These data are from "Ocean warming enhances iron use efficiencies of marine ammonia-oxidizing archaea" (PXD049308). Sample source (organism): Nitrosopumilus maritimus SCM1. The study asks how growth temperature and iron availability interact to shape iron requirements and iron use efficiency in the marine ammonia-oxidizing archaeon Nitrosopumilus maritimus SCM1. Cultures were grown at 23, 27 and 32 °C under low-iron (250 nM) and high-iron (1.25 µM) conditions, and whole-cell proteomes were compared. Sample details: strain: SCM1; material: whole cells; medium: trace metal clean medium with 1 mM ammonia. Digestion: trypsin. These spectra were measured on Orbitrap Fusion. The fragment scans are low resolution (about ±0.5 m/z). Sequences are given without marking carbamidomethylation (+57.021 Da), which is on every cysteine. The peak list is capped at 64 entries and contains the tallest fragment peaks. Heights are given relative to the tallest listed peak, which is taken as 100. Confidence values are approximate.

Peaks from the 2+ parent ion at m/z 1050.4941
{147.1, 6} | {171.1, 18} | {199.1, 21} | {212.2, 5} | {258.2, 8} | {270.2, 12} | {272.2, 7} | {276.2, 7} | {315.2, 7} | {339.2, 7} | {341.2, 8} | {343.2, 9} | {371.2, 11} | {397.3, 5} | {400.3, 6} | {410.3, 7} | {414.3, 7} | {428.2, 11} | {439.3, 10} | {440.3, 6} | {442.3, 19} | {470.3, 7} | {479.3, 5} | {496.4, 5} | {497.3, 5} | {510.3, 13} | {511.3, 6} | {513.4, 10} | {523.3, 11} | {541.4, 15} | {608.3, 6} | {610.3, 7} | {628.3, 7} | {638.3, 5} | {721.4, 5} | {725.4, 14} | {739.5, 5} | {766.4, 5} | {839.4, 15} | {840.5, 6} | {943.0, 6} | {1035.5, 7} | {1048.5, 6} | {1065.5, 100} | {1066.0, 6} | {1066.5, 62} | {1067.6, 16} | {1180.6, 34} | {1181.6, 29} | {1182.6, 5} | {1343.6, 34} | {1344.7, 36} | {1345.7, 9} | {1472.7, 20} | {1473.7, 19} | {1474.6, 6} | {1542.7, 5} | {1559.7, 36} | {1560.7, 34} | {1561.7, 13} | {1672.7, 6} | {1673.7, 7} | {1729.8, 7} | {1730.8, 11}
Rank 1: VVATGLSEYDPENSQAYEK
Conf.: very high
PTMs: none
Error: +2.0 ppm
Explained intensity: 67%
Bonds covered: 16 of 18
Protein's organism: Nitrosopumilus maritimus
Residues whose order the peaks leave open: P11-E12
Fragment matches: y1+ at 147.1; a2+ at 171.1; b2+ at 199.1; y2-H2O+ at 258.2; b3+ at 270.2; y2+ at 276.2; a4+ at 343.2; b4+ at 371.2; a5+ at 400.3; b5-H2O+ at 410.3; b5+ at 428.2; y3+ at 439.3; y4+ at 510.3; a6+ at 513.4; b6-H2O+ at 523.3; b6+ at 541.4; b7-H2O+ at 610.3; b7+ at 628.3; y5+ at 638.3; y6+ at 725.4; b8-H2O+ at 739.5; y7+ at 839.4; y7+ M+1 at 840.5; b10+ at 1035.5; y9-NH3+ at 1048.5; y9+ at 1065.5; y10+ at 1180.6; y10+ M+1 at 1181.6; y11+ at 1343.6; y12+ at 1472.7; y12+ M+1 at 1473.7; y13-NH3+ at 1542.7; y13+ at 1559.7; y13+ M+1 at 1560.7; y14+ at 1672.7; y14+ M+1 at 1673.7; y15+ at 1729.8